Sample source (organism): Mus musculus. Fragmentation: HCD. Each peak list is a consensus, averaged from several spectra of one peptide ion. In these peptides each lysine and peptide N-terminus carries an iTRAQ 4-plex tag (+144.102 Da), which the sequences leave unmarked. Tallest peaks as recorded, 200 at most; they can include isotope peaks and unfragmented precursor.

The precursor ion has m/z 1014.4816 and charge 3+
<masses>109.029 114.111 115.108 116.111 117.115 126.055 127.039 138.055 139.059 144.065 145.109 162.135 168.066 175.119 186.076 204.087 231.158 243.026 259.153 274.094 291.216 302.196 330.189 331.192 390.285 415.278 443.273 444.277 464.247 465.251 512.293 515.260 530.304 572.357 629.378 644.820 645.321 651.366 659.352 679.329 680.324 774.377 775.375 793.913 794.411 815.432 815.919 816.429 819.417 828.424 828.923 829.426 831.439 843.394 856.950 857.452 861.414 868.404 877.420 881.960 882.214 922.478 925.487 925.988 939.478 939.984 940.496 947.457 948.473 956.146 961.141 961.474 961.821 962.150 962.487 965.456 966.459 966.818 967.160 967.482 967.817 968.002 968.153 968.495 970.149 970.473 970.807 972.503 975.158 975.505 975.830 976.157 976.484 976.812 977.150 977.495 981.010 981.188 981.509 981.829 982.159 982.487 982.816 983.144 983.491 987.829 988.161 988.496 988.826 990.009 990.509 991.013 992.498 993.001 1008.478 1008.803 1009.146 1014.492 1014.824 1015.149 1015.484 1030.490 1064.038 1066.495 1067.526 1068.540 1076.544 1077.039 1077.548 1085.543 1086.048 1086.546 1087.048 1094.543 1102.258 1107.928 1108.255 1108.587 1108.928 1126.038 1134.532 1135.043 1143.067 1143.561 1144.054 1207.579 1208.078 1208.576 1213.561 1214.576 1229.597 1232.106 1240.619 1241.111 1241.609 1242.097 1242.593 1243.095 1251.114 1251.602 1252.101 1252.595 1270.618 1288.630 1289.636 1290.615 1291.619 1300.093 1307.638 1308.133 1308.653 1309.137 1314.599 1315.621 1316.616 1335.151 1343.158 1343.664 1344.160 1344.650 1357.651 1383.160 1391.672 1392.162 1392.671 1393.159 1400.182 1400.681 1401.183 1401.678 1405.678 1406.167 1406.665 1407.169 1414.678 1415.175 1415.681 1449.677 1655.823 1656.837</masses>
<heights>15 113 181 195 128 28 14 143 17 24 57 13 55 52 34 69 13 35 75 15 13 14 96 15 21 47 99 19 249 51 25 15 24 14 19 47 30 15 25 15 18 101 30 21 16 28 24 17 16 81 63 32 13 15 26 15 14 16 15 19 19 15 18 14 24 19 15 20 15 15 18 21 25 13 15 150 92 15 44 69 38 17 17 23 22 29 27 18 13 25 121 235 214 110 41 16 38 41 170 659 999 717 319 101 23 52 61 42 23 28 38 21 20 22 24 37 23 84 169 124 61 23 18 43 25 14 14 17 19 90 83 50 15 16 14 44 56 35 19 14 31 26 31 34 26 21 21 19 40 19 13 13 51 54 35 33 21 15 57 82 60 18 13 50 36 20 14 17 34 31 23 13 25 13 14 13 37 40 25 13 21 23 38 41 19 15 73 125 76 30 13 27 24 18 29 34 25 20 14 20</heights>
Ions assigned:
- y(1) +R, 175.119
- y(4) +TST, 464.247
- y(6) +TD, 680.324
- y(8) +ST, 868.404
- y(9) +P, 965.456
- y(10) +T, 1066.495
- y(11) +F, 1213.561
- y(12) +T, 1314.599
- y(13)²⁺ +K, 793.913
- y(14)²⁺ +S(ph), 877.420
- y(19)²⁺, 1134.532
- y(22)²⁺ +SED, 1300.093
- b(1) +N, 259.153
- b(2) +A, 330.189
- b(3) +L, 443.273
- b(4) +S, 530.304
- b(5) +E, 659.352
- b(6) +D, 774.377
- b(7) +S, 861.414
- b(11), 1288.630
- b(11)²⁺, 644.820
- b(20)²⁺, 1232.106
- y(9)-H2O, 947.457
- y(14)-H3PO4, 1655.823
- y(14)-H3PO4²⁺, 828.424
- y(17)-H3PO4²⁺, 992.498
- y(19)-H3PO4²⁺, 1085.543
- y(19)-NH3²⁺, 1126.038
- y(20)-H3PO4²⁺, 1143.067
- y(21)-H3PO4²⁺, 1207.579
- y(22)-H3PO4²⁺, 1251.114
- y(23)-H3PO4²⁺, 1307.638
- y(24)-H3PO4²⁺, 1343.158
- y(24)-H2O²⁺, 1383.160
- b(4)-H2O, 512.293
- b(7)-H2O, 843.394
- b(11)-H2O, 1270.618
- b(12)-H3PO4, 1357.651
- b(12)-H3PO4²⁺, 679.329
- b(13)-H3PO4²⁺, 815.432
- b(15)-H3PO4²⁺, 939.478
- b(16)-H3PO4²⁺, 990.009
- b(16)-NH3²⁺, 1030.490
- b(21)-H3PO4²⁺, 1240.619
- a(1), 231.158
- a(2), 302.196
- a(3), 415.278
- precursor-H3PO4³⁺, 981.829
- precursor-H2O³⁺, 1008.478
- precursor³⁺, 1014.492
- intact tag, 145.109
- tag reporter, 114.111
- tag reporter, 115.108
- tag reporter, 116.111
- tag reporter, 117.115
- b(2) isotope, 331.192
- b(3) isotope, 444.277
- y(4) isotope, 465.251
- b(11)²⁺ isotope, 645.321
- b(6) isotope, 775.375
- y(13)²⁺ isotope, 794.411
- b(13)-H3PO4²⁺ isotope, 815.919
- b(13)-H3PO4²⁺ 2nd isotope, 816.429
- y(14)-H3PO4²⁺ isotope, 828.923
- y(14)-H3PO4²⁺ 2nd isotope, 829.426
- b(15)-H3PO4²⁺ isotope, 939.984
- b(15)-H3PO4²⁺ 2nd isotope, 940.496
- y(9)-H2O isotope, 948.473
- y(9) isotope, 966.459
- precursor-H3PO4³⁺ isotope, 982.159
- precursor-H3PO4³⁺ 2nd isotope, 982.487
- precursor-H3PO4³⁺ 3rd isotope, 982.816
- b(16)-H3PO4²⁺ isotope, 990.509
- b(16)-H3PO4²⁺ 2nd isotope, 991.013
- y(17)-H3PO4²⁺ isotope, 993.001
- precursor-H2O³⁺ isotope, 1008.803
- precursor-H2O³⁺ 2nd isotope, 1009.146
- precursor³⁺ isotope, 1014.824
- precursor³⁺ 2nd isotope, 1015.149
- precursor³⁺ 3rd isotope, 1015.484
- y(19)-H3PO4²⁺ isotope, 1086.048
- y(19)-H3PO4²⁺ 2nd isotope, 1086.546
- y(19)-H3PO4²⁺ 3rd isotope, 1087.048
- y(19)²⁺ isotope, 1135.043
- y(20)-H3PO4²⁺ isotope, 1143.561
- y(20)-H3PO4²⁺ 2nd isotope, 1144.054
- y(21)-H3PO4²⁺ isotope, 1208.078
- y(21)-H3PO4²⁺ 2nd isotope, 1208.576
- y(11) isotope, 1214.576
- b(21)-H3PO4²⁺ isotope, 1241.111
- b(21)-H3PO4²⁺ 2nd isotope, 1241.609
- b(21)-H3PO4²⁺ 3rd isotope, 1242.097
- y(22)-H3PO4²⁺ isotope, 1251.602
- y(22)-H3PO4²⁺ 2nd isotope, 1252.101
- y(22)-H3PO4²⁺ 3rd isotope, 1252.595
- b(11) isotope, 1289.636
- y(23)-H3PO4²⁺ isotope, 1308.133
- y(23)-H3PO4²⁺ 2nd isotope, 1308.653
- y(23)-H3PO4²⁺ 3rd isotope, 1309.137
- y(12) isotope, 1315.621
- y(12) 2nd isotope, 1316.616
- y(24)-H3PO4²⁺ isotope, 1343.664
- y(24)-H3PO4²⁺ 2nd isotope, 1344.160
- y(24)-H3PO4²⁺ 3rd isotope, 1344.650
- y(14)-H3PO4 isotope, 1656.837
Possible identities:
#1 NALSEDSVGRDS(ph)KTFTPSTTDTSTR - 99%
Calculated mass: 3040.4230 Da | Share of listed intensity explained: 68% | Protein match: C5a anaphylatoxin chemotactic receptor 1 (C5ar1, P30993) | Organism: Mus musculus